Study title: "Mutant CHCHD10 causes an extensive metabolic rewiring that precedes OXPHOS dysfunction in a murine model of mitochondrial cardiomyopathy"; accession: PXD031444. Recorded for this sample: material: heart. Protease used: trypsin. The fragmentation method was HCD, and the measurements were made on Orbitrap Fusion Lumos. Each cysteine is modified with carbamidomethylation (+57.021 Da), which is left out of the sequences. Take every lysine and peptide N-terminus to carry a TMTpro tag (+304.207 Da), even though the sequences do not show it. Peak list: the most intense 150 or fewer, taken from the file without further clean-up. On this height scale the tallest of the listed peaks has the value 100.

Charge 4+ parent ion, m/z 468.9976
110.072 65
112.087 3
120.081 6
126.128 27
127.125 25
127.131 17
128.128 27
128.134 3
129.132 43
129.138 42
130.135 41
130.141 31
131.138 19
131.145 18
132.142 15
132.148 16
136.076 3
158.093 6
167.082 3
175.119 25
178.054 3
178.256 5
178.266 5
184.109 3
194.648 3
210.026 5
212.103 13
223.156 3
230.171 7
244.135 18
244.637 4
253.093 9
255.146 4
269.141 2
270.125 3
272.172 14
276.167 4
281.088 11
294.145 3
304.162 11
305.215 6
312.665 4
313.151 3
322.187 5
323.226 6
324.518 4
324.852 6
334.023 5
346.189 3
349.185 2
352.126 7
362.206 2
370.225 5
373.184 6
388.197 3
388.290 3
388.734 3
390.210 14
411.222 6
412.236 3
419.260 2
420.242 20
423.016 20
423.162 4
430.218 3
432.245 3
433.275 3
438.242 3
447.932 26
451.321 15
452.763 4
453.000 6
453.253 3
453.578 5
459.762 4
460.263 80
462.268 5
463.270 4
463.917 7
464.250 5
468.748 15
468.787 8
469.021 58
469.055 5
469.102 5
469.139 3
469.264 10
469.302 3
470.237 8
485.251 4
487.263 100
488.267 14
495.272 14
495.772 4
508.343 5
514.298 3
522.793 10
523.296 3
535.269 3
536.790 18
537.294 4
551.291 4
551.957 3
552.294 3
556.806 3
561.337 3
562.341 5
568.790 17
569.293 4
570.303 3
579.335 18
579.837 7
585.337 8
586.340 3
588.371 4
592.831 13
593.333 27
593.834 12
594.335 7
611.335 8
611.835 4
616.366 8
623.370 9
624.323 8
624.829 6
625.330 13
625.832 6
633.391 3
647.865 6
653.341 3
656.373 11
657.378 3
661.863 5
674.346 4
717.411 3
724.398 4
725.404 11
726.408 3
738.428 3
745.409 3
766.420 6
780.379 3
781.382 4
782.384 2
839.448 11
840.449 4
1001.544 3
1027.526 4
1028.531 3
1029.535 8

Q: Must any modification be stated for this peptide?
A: Yes, the peptide has oxidation on M7.

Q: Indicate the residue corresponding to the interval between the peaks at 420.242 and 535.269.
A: The spacing comes out at 115.027. That corresponds to aspartate (D), residue mass 115.027.

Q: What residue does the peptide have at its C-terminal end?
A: R (arginine).

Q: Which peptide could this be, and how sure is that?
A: DDRIQGM(ox)LHPNTR - confident

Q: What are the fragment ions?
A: 487.263 (y4), 110.072 (H immonium), 129.132 (tag reporter), 129.138 (tag reporter), 130.135 (tag reporter), 130.141 (tag reporter), 126.128 (tag reporter), 128.128 (tag reporter), 127.125 (tag reporter), 175.119 (y1), 420.242 (b1), 131.138 (tag reporter), 244.135 (y4 2+), 131.145 (tag reporter), 568.790 (b7 2+), 127.131 (tag reporter), 132.148 (tag reporter), 132.142 (tag reporter), 488.267 (y4 isotope), 390.210 (y3), 495.272 (b6 2+), 625.330 (b8 2+), 624.323 (y5), 305.215 (whole tag), 453.000 (precursor-CH4SO 4+), 625.832 (b8 2+ isotope), 373.184 (y3-NH3), 158.093 (y1-NH3), 312.665 (y5 2+), 485.251 (y12 3+), 276.167 (y2), 569.293 (b7 2+ isotope), 244.637 (y4 2+ isotope), 674.346 (b3-NH3), 495.772 (b6 2+ isotope), 535.269 (b2), 128.134 (tag reporter), 453.253 (precursor-CH4SO 4+ isotope), 346.189 (b3 2+), 112.087 (R-NH3 immonium), 313.151 (int(PNT))

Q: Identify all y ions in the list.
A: y1, y2, y3, y4, y5 and y12.

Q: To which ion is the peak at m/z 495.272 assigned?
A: m/z 495.272 corresponds to b6 2+, i.e. the first 6 residues (DDRIQG), charge 2+.

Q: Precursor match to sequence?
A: The m/z calculates to 468.9972, so the error is +0.9 ppm.

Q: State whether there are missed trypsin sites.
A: It contains 1, located after R3.